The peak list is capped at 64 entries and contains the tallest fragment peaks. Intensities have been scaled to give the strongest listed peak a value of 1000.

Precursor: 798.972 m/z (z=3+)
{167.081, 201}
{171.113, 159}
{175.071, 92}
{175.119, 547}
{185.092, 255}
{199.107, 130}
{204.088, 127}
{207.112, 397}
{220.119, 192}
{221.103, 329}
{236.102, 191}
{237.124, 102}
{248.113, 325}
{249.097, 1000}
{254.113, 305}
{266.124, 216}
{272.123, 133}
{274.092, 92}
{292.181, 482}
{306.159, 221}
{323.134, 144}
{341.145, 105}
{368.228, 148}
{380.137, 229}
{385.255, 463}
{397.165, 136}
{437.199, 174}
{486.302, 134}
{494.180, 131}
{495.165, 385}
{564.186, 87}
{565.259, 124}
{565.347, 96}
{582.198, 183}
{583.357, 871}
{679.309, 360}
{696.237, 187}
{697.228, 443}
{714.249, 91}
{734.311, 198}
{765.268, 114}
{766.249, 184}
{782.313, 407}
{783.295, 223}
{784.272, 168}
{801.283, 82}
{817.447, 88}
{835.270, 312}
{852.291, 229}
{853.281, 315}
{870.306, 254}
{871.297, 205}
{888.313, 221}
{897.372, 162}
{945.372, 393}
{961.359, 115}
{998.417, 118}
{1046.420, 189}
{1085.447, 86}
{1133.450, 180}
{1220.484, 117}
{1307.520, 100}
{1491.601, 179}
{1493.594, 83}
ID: QHMDSDSSP(+15.99)SSSSTYCNQMMR, 99%
Explained intensity: 44%; Bond coverage: 15 of 20; From protein: Ribonuclease pancreatic (RNASE1, P07998); Location: 39-59; Taxon: Homo sapiens; Measured neutral mass: 2393.894 Da
Interpreted peaks:
175.071  internal SS
175.119  y1
248.113  b2-H2O
249.097  b2-NH3
266.124  b2
306.159  y2
380.137  b3-NH3
397.165  b3
437.199  y3
494.180  b4-H2O
495.165  b4-NH3
565.259  y4
582.198  b5-NH3
696.237  b6-H2O
697.228  b6-NH3
714.249  b6
782.313  y6
801.283  b7
870.306  b8-H2O
888.313  b8
945.372  y7
1046.420  y8
1133.450  y9
1220.484  y10
1307.520  y11

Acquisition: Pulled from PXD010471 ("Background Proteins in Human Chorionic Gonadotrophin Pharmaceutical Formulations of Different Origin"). Material from Homo sapiens was analysed. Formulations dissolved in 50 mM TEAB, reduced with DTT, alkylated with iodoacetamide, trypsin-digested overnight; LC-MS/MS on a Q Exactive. The peptides come from proteins digested with trypsin. Data were collected with HCD fragmentation on Q Exactive.